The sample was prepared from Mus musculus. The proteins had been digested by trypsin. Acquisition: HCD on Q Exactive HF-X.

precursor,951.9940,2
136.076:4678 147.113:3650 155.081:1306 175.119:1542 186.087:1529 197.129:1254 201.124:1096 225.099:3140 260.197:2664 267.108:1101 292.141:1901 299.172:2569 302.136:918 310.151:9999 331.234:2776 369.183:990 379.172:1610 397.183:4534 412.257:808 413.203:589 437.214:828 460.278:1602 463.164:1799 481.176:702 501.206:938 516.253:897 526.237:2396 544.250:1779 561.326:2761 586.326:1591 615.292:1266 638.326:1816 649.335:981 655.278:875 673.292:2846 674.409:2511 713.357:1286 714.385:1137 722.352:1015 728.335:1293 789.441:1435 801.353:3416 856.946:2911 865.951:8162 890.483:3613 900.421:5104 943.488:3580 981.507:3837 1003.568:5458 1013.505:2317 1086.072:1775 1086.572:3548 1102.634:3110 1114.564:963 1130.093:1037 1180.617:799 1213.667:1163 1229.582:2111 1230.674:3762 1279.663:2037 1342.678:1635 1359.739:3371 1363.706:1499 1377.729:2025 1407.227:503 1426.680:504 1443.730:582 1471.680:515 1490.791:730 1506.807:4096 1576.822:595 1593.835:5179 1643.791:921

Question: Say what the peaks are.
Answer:
ion	m/z
b3+	310.151
y15++	865.951
y9+	1003.568
y14+	1593.835
b8+	900.421
b4+	397.183
y13+	1506.807
y1+	147.113
y8+	890.483
parent-NH3++	943.488
b7+	801.353
y12+	1359.739
internal-HS	225.099
y10+	1102.634
y15-H2O++	856.946
b6+	673.292
y3+	331.234
y5+	561.326
y2+	260.197
y6+	674.409
b5-H2O+	526.237
b9+	1013.505
b11+	1229.582
b3-H2O+	292.141
b5+	544.250
b12+	1342.678
b4-H2O+	379.172
y4+	460.278
y7+	789.441
b2-H2O+	155.081
b13-H2O++	713.357
b11++	615.292
y11-NH3+	1213.667
b13++	722.352
b10+	1114.564
internal-HSFE	501.206
b15+	1643.791
internal-TEA	302.136
b6-H2O+	655.278
y14-NH3+	1576.822
b13-NH3+	1426.680

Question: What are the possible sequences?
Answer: TAHSFEQVLTDITEAIK, probability 0.99

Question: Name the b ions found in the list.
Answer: b3, b4, b5, b6, b7, b8, b9, b10, b11, b12, b13 and b15.

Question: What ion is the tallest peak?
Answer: For m/z 310.151, the assignment is b3+: the first 3 residues (TAH), charge 1+.